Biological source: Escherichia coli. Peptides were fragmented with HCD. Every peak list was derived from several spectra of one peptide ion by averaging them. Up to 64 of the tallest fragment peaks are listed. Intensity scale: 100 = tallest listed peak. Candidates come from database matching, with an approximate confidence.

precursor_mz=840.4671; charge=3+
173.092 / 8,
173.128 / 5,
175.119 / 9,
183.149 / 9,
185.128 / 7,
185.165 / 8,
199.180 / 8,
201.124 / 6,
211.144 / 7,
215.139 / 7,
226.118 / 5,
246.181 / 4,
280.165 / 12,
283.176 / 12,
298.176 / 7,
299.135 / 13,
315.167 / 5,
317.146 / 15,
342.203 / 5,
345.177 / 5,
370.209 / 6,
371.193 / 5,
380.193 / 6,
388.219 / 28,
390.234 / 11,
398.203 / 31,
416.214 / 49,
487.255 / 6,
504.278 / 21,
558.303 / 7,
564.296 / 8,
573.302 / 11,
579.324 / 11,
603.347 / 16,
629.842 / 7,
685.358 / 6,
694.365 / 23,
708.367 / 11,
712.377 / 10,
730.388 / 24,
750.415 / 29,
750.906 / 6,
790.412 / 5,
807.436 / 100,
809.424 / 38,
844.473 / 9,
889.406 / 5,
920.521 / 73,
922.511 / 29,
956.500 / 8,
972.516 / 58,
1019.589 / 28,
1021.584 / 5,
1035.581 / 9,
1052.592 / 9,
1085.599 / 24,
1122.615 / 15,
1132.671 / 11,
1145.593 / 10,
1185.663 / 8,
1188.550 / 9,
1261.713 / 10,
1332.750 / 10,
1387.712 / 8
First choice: ATSGVPGKFQTAIELVIGFVNGSVK
Estimated probability: 0.99
Chemical formula: C115H187N29O34
Intensity explained: 60%
Backbone bonds with an ion: 15 of 24
Organism: Escherichia coli
Order not shown by the fragments: A1-T2, S3-G4, P6-Q10, T11-A12, G22-S23, V24-K25
Peaks accounted for:
173.092 → b(2)
185.128 → int(AI)
246.181 → y(2)
283.176 → int(PGK)
299.135 → b(4)-H2O
317.146 → b(4)
342.203 → int(ELV)
345.177 → int(TSGV)
388.219 → a(5)
390.234 → y(4)
398.203 → b(5)-H2O
416.214 → b(5)
487.255 → b(10)^2+
504.278 → y(5)
558.303 → int(PGKFQ)
564.296 → b(12)-H2O^2+
573.302 → b(12)^2+
603.347 → y(6)
629.842 → b(13)^2+
685.358 → b(14)-H2O^2+
694.365 → b(14)^2+
750.415 → y(7)
750.906 → b(15)^2+
790.412 → y(8)-NH3
807.436 → y(8)
920.521 → y(9)
1019.589 → y(10)
1052.592 → y(20)^2+
1132.671 → y(11)
1145.593 → b(12)
1261.713 → y(12)
1387.712 → b(14)